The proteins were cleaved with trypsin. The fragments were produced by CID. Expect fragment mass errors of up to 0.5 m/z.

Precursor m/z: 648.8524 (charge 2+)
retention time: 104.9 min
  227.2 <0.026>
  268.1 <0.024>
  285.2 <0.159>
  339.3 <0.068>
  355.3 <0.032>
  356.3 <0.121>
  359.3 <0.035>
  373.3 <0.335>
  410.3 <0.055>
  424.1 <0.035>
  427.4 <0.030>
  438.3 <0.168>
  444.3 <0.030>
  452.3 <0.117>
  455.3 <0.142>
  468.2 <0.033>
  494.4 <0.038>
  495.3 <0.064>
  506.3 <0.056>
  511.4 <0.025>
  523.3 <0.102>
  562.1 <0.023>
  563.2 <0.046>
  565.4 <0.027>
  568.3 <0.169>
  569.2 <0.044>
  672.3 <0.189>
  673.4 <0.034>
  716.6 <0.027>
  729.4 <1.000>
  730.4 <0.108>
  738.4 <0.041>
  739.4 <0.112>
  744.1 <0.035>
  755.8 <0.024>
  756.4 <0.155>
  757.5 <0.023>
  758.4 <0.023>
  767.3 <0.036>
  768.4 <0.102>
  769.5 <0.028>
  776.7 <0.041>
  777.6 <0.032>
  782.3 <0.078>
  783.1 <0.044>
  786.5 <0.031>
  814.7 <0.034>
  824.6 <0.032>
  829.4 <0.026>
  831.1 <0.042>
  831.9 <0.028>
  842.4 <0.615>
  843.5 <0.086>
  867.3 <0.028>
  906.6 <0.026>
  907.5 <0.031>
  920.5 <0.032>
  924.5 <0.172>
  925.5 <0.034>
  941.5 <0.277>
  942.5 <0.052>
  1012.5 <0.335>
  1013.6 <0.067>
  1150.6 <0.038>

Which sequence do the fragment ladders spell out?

Neutral precursor mass: 1295.690 Da, from m/z 648.8524 at charge 2+.

y series, C-terminal residue first, counted from water plus a proton (19.018):
y 373.3: +354.3 = an unresolved gap
y 444.3: +71.0 = A
y 672.3: +228.0 = maybe D + L/I, or E + V, or M + P, or N + N; order not shown
y 729.4: +57.1 = G
y 842.4: +113.0 = L/I
y 941.5: +99.1 = V
y 1012.5: +71.0 = A
From the last y ion to the whole peptide (MH+): 284.2 = maybe F + H, or H + M(+15.99), or K/Q + R; order not shown

From the N-terminus, the b series, with one proton (1.007) as its origin:
b 285.2: +284.2 = maybe F + H, or H + M(+15.99), or K/Q + R; order not shown
b 356.3: +71.1 = A
b 455.3: +99.0 = V
b 568.3: +113.0 = L/I
b 756.4: +188.1 = maybe G + M, or S + T; order not shown
b 1150.6: +394.2 = an unresolved gap
Remaining mass between the last b ion and MH+ - H2O: 128.1 = K/Q

From b 756.4, y 672.3 and the neutral mass: 131.0 = M
From b 756.4, y 444.3 and the neutral mass: 97.0 = P
From b 1150.6, y 373.3 and the neutral mass: 226.2 = maybe E + P, or L/I + L/I; order not shown

Sequence with mass gaps: (284.2 Da)AVLGMPA(226.2 Da)(K/Q). Each L may be isoleucine.

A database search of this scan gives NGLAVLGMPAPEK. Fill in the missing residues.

NGL weighs 284.148, for the gap of 284.2.
PE weighs 226.095, for the gap of 226.2.
Its calculated mass is 1295.691 Da, and the precursor gives 1295.690.

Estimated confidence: confident
Peak annotations: {"b3-NH3": 268.1, "b3": 285.2, "b4-NH3": 339.3, "y3-H2O": 355.3, "b4": 356.3, "y3": 373.3, "b5-NH3": 438.3, "y4": 444.3, "b5": 455.3, "y5-H2O": 523.3, "b6": 568.3, "b6 13C": 569.2, "y6": 672.3, "y6 13C": 673.4, "y7": 729.4, "y7 13C": 730.4, "b8-H2O": 738.4, "b8-NH3": 739.4, "b8": 756.4, "b8 13C": 757.5, "y8": 842.4, "y8 13C": 843.5, "b10-H2O": 906.6, "b10-NH3": 907.5, "b10 or y9-NH3": 924.5, "y9": 941.5, "y9 13C": 942.5, "y10": 1012.5, "y10 13C": 1013.6, "b12": 1150.6}